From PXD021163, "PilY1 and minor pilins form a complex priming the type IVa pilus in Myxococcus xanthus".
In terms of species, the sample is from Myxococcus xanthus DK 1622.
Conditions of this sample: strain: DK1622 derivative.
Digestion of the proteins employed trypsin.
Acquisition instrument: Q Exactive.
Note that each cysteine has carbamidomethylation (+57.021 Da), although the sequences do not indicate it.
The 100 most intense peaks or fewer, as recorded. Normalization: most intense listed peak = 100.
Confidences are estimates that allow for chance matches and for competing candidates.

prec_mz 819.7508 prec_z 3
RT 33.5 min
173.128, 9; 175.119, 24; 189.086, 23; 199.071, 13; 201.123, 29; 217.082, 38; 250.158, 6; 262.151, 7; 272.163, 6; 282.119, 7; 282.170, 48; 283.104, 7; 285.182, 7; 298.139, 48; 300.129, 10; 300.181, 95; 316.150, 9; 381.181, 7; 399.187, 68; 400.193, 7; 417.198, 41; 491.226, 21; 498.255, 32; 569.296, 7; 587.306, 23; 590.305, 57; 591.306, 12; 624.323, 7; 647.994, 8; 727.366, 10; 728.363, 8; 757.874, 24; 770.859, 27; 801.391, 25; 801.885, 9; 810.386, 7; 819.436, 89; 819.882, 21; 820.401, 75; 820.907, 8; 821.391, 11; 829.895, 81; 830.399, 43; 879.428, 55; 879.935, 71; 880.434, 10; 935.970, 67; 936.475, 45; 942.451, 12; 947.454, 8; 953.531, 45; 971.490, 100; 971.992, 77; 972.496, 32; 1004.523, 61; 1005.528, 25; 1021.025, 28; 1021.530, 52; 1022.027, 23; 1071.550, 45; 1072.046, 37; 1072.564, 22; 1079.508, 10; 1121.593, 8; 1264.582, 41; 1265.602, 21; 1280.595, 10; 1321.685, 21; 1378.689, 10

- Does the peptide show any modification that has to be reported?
  None to report.

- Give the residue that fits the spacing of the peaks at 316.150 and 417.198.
  The gap equals 101.048 and corresponds to threonine (T), which has a residue mass of 101.048.

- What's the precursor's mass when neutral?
  The m/z less the proton mass (1.00728), all multiplied by 3, is 2456.231 Da.

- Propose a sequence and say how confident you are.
  1) DTVTVALVGSHLGGAHSQHPFGNR | 99%

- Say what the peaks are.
  internal TV-CO at 173.13 | y1 at 175.12 | a2 at 189.09 | b2-H2O at 199.07 | internal TV at 201.12 | b2 at 217.08 | internal TVA at 272.16 | internal GSH at 282.12 | b3-H2O at 298.14 | b3 at 316.15 | b4-H2O at 399.19 | b4-H2O isotope at 400.19 | b4 at 417.20 | b5-H2O at 498.26 | b6-H2O at 569.30 | b6 at 587.31 | y5 at 590.31 | y5 isotope at 591.31 | y6 at 727.37 | y6 isotope at 728.36 | y14^2+ at 757.87 | y15^2+ at 801.39 | y16-NH3^2+ at 821.39 | y16^2+ at 829.90 | y16^2+ isotope at 830.40 | y17^2+ at 879.43 | y17^2+ isotope at 879.94 | y17^2+ 2nd isotope at 880.43 | y18^2+ at 935.97 | y18^2+ isotope at 936.48 | y8 at 942.45 | y19^2+ at 971.49 | y19^2+ isotope at 971.99 | y19^2+ 2nd isotope at 972.50 | y20^2+ at 1021.03 | y20^2+ isotope at 1021.53 | y20^2+ 2nd isotope at 1022.03 | y21^2+ at 1071.55 | y21^2+ isotope at 1072.05 | y9 at 1079.51 | y12 at 1264.58

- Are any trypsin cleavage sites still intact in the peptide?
  Zero missed sites.

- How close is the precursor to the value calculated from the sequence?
  Theoretical m/z = 819.7509, thus error = -0.1 ppm.